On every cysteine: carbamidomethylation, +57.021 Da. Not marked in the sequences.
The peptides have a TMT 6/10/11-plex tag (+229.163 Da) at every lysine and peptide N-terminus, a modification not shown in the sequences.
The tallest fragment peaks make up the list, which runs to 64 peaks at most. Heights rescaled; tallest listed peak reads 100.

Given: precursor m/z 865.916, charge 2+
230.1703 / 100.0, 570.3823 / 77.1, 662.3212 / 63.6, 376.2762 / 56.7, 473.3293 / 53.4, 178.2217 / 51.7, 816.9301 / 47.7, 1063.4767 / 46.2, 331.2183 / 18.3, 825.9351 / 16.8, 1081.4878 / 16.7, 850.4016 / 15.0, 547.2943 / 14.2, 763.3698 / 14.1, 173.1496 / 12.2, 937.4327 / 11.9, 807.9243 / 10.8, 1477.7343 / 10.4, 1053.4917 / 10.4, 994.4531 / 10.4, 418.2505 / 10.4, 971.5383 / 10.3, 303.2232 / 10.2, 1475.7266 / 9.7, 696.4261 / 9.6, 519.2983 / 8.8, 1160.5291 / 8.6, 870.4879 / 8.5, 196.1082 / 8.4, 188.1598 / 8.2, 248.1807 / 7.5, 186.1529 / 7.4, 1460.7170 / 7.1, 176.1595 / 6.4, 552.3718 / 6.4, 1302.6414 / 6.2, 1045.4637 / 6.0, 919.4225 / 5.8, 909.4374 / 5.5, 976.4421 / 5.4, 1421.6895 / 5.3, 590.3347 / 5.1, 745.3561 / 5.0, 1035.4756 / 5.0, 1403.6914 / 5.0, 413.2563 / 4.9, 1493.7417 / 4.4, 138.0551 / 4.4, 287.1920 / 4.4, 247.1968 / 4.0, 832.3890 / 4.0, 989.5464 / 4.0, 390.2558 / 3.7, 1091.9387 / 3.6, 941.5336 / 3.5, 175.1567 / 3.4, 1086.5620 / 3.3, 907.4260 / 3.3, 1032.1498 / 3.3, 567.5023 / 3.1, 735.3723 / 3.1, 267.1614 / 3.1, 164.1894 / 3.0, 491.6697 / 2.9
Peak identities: y1 376.2762, y2 473.3293, y3 570.3823, b1 331.2183, b2 418.2505, b3 547.2943, b4 662.3212, b5 763.3698, b6 850.4016, b7 937.4327, b8 994.4531, y3-H2O 552.3718, y5-H3PO4 696.4261, y7-H3PO4 870.4879, y8-H3PO4 971.5383, y9-H3PO4 1086.5620, y11-H3PO4 1302.6414, b5-H2O 745.3561, b6-H2O 832.3890, b7-H2O 919.4225, b8-H2O 976.4421, b9-H3PO4 1063.4767, b10-H3PO4 1160.5291, a1 303.2232, a2 390.2558, a3 519.2983, a5 735.3723, a7 909.4374, parent-H3PO4²⁺ 816.9301, intact tag 230.1703
Call: TSEDTSSGS[+79.9663]PPK
P(correct): 0.99
Runners-up: none in contention
Theoretical neutral mass: 1729.8177 Da | Bond coverage: 11 of 11 | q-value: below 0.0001 | From protein: Apoptosis inhibitor 5 (Api5, O35841) | Protein positions: 456-467 | Residues the ladder does not order: none

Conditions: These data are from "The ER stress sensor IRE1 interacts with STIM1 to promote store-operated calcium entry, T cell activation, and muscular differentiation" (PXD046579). Taxon: Mus musculus. Recorded for this sample: strain: mouse embryonic fibroblasts; material: cells; medium: 25 mM glucose medium; extract: Fe-NTA phosphopeptide enrichment; mixed genotypes: IRE1 knockout and IRE1 knockout with IRE1-HA re-expression. The enzyme used for digestion was trypsin. Data were collected with HCD fragmentation on Orbitrap Fusion Lumos.